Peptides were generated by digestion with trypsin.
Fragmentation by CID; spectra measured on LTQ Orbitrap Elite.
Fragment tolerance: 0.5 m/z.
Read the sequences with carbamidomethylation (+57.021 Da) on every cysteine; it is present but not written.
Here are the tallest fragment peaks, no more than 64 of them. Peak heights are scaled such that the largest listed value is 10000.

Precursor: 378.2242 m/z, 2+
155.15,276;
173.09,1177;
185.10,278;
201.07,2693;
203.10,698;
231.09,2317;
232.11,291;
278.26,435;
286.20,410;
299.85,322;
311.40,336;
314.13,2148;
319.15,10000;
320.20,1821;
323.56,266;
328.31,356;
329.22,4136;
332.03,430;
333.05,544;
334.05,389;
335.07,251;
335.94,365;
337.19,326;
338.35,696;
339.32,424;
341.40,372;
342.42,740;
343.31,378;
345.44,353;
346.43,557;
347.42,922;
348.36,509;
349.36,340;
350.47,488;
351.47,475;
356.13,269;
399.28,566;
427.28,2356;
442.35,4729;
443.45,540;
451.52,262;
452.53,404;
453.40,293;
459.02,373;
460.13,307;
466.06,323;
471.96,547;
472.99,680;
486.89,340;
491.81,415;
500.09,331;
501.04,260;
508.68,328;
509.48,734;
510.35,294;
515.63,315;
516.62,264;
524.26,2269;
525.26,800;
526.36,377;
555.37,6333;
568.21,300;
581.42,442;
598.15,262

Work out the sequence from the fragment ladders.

For the precursor at m/z 378.2242 in charge state 2+, the neutral mass is 754.434 Da.

The y ions, taken from the C-terminus, build up from water plus a proton (19.018):
y? 329.22: +310.20 = tentatively F + Y, or M(+15.99) + Y, order unknown
y? 442.35: +113.13 = L/I
y? 555.37: +113.02 = L/I
Between the last y ion and the whole peptide (MH+): 200.07 = tentatively A + E, or L/I + S, or T + V, order unknown

The b ladder begins at 1.007 (a proton) and is read from the N-terminus:
b2 201.07: +200.06 = tentatively A + E, or L/I + S, or T + V, order unknown
b3 314.13: +113.06 = L/I
b4 427.28: +113.15 = L/I
b5 524.26: +96.98 = P
b6 581.42: +57.16 = G
Subtract the last b ion from the whole peptide (MH+, less water): 156.01 = R

Together the steps give <gap 200.06>LLPGR, with each open stretch written as its mass. L = Leu or Ile.

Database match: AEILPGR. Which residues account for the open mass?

200.06: AE, 200.080 by calculation
The peptide's calculated mass is 754.434 Da.

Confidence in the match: 99%
Marked peaks:
173.09,a2
201.07,b2
286.20,a3
314.13,b3
329.22,y3
427.28,b4
442.35,y4
443.45,y4 iso1
524.26,b5
525.26,b5 iso1
555.37,y5
581.42,b6